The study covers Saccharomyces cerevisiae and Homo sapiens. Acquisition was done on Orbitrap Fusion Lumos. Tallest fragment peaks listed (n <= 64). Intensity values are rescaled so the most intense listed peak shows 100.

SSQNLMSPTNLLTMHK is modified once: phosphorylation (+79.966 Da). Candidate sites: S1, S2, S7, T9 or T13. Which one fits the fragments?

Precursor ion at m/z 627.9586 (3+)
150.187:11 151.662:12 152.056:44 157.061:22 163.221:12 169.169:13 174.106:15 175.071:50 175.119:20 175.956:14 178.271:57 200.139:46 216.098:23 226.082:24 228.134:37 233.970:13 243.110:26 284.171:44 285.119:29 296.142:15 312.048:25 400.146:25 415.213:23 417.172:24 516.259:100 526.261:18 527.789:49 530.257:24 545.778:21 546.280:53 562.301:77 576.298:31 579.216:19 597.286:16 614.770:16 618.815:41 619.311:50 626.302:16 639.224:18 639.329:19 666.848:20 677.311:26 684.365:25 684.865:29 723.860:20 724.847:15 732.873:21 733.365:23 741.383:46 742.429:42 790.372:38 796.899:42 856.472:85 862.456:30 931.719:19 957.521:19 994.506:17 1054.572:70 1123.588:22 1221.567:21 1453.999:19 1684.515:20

y_9++ at 527.789, y_8 at 957.521 and y_9 at 1054.572 will fit S7 but will not fit T9. The observation of b_2 at 175.071, b_5 at 530.257 and y_13++ at 790.372 is consistent with S7 and inconsistent with S2. Evidence: b_2 at 175.071, b_5 at 530.257 and y_13++ at 790.372. Fits S7. Does not fit S1. The site is S7: SSQNLMS[Phospho]PTNLLTMHK.

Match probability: 0.99
Marked peaks: 516.259 is y_4 | 856.472 is y_7 | 562.301 is y_10-H3PO4++ | 1054.572 is y_9 | 175.071 is b_2 | 527.789 is y_9++ | 200.139 is NL-CO internal | 741.383 is y_13-H3PO4++ | 284.171 is y_2 | 742.429 is y_6 | 790.372 is y_13++ | 228.134 is NL internal | 684.865 is y_12-H3PO4++ isotope | 285.119 is b_3-H2O | 243.110 is QN internal | 684.365 is y_12-H3PO4++ | 400.146 is b_4-NH3 | 530.257 is b_5 | 417.172 is b_4 | 216.098 is SQ internal | 415.213 is y_3 | 1123.588 is y_10-H3PO4 | 157.061 is b_2-H2O | 1221.567 is y_10 | 957.521 is y_8